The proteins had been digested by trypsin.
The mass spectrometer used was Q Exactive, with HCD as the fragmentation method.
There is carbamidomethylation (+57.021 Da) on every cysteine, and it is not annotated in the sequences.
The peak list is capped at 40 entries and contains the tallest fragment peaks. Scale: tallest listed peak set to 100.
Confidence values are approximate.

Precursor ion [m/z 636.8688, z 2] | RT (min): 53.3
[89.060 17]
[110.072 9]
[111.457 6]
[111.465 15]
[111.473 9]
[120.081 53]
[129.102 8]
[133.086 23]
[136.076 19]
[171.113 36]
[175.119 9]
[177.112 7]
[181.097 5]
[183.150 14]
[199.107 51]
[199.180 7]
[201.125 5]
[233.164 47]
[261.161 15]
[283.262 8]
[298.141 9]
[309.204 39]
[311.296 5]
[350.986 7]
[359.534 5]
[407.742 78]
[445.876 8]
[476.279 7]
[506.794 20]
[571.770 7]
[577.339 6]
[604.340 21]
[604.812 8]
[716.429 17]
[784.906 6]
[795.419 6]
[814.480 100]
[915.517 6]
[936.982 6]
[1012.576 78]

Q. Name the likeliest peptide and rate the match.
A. LFPTPLQTLSR (99%)

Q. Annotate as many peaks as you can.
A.
y7+ 814.480
y9+ 1012.576
y7++ 407.742
imm(F) 120.081
internal-PT 199.107
a2+ 233.164
internal-PT-CO 171.113
y5+ 604.340
y9++ 506.794
b2+ 261.161
y1+ 175.119
y4+ 476.279
y8+ 915.517
internal-LS 201.125
internal-PT-H2O 181.097